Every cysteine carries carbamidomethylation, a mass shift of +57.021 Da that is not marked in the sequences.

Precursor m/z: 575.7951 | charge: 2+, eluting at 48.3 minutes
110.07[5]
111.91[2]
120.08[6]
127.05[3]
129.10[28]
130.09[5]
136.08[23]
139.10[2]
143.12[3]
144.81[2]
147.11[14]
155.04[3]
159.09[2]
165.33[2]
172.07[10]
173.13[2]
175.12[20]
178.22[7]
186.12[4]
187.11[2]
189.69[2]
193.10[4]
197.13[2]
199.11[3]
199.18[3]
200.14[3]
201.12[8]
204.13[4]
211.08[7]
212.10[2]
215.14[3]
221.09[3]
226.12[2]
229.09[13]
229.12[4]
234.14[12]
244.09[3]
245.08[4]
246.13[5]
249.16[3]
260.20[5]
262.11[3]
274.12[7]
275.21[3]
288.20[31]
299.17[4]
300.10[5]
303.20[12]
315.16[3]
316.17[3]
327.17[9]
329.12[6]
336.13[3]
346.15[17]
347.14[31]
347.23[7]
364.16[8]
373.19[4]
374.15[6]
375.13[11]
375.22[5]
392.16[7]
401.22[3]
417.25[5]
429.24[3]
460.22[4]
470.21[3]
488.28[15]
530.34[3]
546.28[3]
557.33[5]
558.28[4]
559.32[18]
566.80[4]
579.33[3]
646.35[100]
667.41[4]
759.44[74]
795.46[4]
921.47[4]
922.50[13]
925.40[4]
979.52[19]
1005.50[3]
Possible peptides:
* GNGYISAAELR (confidence 0.99)
Modified residues: none
Chemical formula: C49H79N15O17
Calculated monoisotopic mass: 1149.5778 Da
Bonds covered: 8 of 10
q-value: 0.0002
Taxon: Homo sapiens
Peptide ends: one end was not made by the enzyme
Stretches of unproven order: G1-N2, A8-E9
Labelled peaks: 646.35 y6, 759.44 y7, 288.20 y2, 136.08 immonium Y, 175.12 y1, 979.52 y9, 559.32 y5, 488.28 y4, 229.09 b3, 922.50 y8, 375.13 b4-17, 172.07 b2, 364.16 a4, 201.12 int. IS, 211.08 b3-18, 392.16 b4, 374.15 b4-18, 566.80 precursor-18(2+), 193.10 int. GY-28, 155.04 b2-17, 221.09 int. GY, 315.16 y6-17(2+), 173.13 int. IS-28

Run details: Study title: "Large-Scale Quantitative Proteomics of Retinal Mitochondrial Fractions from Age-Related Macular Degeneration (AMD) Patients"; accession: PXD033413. Species of origin: Homo sapiens. Experimental condition: material: retinal pigment epithelium, organelle-enriched fraction; clinical group: no AMD (Minnesota Grading System stage 1). Protease used: trypsin. Acquired on Orbitrap Fusion Lumos.